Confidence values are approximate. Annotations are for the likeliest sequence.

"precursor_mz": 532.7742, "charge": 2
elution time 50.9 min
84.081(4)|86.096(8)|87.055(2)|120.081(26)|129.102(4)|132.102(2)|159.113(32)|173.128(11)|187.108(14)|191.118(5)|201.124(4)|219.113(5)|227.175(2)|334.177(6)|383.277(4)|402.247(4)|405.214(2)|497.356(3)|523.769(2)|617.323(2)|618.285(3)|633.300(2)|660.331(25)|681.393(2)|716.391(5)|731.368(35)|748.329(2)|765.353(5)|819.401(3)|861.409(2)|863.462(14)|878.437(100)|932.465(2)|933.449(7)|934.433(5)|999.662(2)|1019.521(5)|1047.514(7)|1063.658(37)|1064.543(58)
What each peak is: y1 +L (132.102), y3 +RN (402.247), y5 +EE (660.331), y6 +A (731.368), y7 +F (878.437), b2 +SV (187.108), b3 +F (334.177), b4 +A (405.214), b7 +EER (819.401), b8 +N (933.449), y7-NH3 (861.409), a2 (159.113), precursor-H2O(2+) (523.769), precursor (1064.543), FA-CO internal (191.118), FA internal (219.113), immonium L/I (86.096), immonium N (87.055), immonium F (120.081)
Shortlist:
#1 SVFAEERNL (prob. 0.99)
Modifications: none | Formula: C46H73N13O16 | Intensity explained: 73% | Bond coverage: 6 of 8 | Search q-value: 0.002 | Organism: Homo sapiens | Observed mass: 1063.534 Da

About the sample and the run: The sample under study is from Homo sapiens. Sample details: run type: fraction series; strain: SK-N-MC expressing HLA-A*02:01; material: cells; health: Ewing sarcoma; treatment: untreated; extract: HLA class I peptides (bb7.2 immunoprecipitation); fraction: 8. These are peptides measured without any protease digest. Recorded on Orbitrap Fusion.